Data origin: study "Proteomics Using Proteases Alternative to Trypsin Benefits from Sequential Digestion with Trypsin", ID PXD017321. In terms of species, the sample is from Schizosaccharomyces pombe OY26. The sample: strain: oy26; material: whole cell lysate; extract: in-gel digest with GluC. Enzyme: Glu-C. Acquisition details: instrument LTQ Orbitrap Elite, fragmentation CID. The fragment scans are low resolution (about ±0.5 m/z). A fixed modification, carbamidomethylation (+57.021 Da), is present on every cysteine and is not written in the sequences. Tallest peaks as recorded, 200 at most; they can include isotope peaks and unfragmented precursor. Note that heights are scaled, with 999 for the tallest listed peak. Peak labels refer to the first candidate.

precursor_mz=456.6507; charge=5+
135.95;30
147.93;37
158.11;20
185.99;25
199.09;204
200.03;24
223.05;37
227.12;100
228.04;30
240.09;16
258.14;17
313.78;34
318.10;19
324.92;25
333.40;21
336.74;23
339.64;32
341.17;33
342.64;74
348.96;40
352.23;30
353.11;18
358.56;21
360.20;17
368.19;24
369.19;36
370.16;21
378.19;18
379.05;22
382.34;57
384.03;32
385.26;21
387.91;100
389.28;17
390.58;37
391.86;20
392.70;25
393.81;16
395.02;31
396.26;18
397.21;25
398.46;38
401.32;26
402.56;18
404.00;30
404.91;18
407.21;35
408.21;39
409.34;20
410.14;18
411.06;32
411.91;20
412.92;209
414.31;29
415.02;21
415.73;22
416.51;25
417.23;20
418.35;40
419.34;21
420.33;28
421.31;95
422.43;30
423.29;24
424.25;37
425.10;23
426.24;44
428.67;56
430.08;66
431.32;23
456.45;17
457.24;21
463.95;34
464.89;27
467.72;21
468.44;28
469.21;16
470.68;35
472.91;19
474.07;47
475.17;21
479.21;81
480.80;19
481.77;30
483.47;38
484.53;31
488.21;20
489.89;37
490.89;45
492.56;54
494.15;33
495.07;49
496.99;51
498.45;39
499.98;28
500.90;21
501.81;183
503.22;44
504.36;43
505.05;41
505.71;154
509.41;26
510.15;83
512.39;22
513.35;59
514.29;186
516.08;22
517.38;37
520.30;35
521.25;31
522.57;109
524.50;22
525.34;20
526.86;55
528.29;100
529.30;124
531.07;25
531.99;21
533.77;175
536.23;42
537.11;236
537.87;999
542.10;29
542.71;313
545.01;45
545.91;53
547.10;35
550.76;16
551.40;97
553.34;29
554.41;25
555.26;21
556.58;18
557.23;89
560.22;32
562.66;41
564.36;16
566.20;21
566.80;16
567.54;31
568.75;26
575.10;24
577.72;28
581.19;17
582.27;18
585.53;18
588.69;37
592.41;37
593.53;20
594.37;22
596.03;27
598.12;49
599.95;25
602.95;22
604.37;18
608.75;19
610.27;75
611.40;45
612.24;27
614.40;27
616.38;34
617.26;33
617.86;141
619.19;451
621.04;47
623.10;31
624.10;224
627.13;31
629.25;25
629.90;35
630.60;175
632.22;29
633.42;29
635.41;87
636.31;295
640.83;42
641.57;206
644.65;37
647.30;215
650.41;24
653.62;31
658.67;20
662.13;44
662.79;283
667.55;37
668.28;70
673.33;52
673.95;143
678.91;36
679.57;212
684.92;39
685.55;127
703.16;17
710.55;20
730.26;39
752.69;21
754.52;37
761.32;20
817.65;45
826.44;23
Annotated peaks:
501.81  y8^2
619.19  y10^2
662.79  y11^2
557.23  y15^3
647.30  y18^3
227.12  b2
341.17  b3
479.21  b10^2
522.57  b11^2
673.95  b19^3
199.09  a2
Peptide: IINAAKGSSNSYAIKKKDELE, secure, 99%
Mods: none
Calculated mass: 2278.2169 Da
Precursor mass error: +0.1 ppm
Backbone bonds with an ion: 7 of 20
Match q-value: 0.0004
Precursor neutral mass: 2278.217 Da
Order not shown by the fragments: A4-K6, G7-N10, Y12-A13, I14-E19, L20-E21